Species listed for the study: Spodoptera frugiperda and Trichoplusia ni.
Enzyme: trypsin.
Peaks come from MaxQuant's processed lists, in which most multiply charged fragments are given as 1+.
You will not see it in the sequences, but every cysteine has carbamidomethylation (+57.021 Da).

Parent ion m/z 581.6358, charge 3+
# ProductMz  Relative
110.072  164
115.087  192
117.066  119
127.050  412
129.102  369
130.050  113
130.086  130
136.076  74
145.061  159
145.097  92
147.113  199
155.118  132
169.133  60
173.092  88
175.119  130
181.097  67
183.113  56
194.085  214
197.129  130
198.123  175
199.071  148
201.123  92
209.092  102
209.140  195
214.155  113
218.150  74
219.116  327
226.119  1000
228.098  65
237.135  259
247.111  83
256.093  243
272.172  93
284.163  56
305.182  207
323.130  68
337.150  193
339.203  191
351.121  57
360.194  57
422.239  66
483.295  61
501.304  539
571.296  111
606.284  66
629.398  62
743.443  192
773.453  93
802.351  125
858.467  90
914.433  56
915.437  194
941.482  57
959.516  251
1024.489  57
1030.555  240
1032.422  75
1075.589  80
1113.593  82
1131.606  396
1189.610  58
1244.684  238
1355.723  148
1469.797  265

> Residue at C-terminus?
K, that is, lysine.

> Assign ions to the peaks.
226.119,internal PQ
501.304,y5+
127.050,b2-H2O+
1131.606,y11+
129.102,y1-H2O+
1469.797,y14+
959.516,y9+
256.093,b3-H2O+
1030.555,y10+
1244.684,y12+
305.182,y3+
147.113,y1+
743.443,y7+
339.203,internal PQI
198.123,internal PQ-CO
145.061,b2+
1355.723,y13-NH3+
130.086,y1-NH3+
197.129,internal PV
117.066,a2+
201.123,y2-NH3+
145.097,internal TA-CO
858.467,y8+
173.092,internal TA
1113.593,y11-H2O+
218.150,y2+
629.398,y6+
483.295,y5-H2O+
169.133,internal PV-CO
284.163,internal PVS

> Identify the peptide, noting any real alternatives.
GSEPQITATDNKPVSAK, 0.99